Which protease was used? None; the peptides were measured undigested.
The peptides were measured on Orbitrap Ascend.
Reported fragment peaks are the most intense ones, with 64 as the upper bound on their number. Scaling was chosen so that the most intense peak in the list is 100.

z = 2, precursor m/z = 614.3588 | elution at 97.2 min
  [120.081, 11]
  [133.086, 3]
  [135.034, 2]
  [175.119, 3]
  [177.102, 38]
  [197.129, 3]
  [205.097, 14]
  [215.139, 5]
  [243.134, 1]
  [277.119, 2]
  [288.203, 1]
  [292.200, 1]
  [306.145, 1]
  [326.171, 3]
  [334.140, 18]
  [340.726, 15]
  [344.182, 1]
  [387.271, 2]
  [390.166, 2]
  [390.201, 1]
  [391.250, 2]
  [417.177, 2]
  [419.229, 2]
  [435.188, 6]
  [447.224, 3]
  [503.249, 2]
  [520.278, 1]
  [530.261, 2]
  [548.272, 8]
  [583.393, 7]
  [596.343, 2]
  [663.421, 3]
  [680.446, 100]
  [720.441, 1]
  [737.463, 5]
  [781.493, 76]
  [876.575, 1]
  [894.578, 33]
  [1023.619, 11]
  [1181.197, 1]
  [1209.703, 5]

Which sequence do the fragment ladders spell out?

Given a precursor m/z of 614.3588 and a charge of 2+, the neutral mass equals 1226.703 Da.

y ions read from the C-terminal end; the starting point is water plus a proton (19.018):
y1 175.119: +156.101 = R
y2 288.203: +113.084 = L/I
y3 387.271: +99.068 = V
y5 583.393: +196.122 = perhaps P + V (order unknown)
y6 680.446: +97.053 = P
y7 781.493: +101.047 = T
y8 894.578: +113.085 = L/I
y9 1023.619: +129.041 = E
Final y -> MH+: 204.09 = perhaps F + G (order unknown)

For the b series, read from the N-terminus and start from a proton (1.007):
b2 205.097: +204.090 = perhaps F + G (order unknown)
b3 334.140: +129.043 = E
b4 447.224: +113.084 = L/I
b5 548.272: +101.048 = T

Partial sequence: [gap 204.090]ELTP[gap 196.122]VLR. Each L may be isoleucine.

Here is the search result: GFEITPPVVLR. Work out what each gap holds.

Gap 204.090 -> GF (204.090)
Gap 196.122 -> PV (196.121)
Its calculated mass is 1226.702 Da, and the precursor gives 1226.703.

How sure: 0.99
Peak annotations: 680.446 y6, 781.493 y7, 177.102 a2, 894.578 y8, 334.140 b3, 340.726 y6++, 205.097 b2, 120.081 Imm-F, 1023.619 y9, 548.272 b5, 583.393 y5, 215.139 internal IT, 326.171 internal EIT-H2O, 447.224 b4, 197.129 internal PV, 175.119 y1, 663.421 y6-NH3, 277.119 internal FE, 387.271 y3, 391.250 y7++, 419.229 a4, 530.261 b5-H2O, 390.201 internal FEI, 243.134 internal EI, 306.145 a3, 520.278 a5, 288.203 y2, 876.575 y8-H2O, 292.200 y5++, 344.182 internal EIT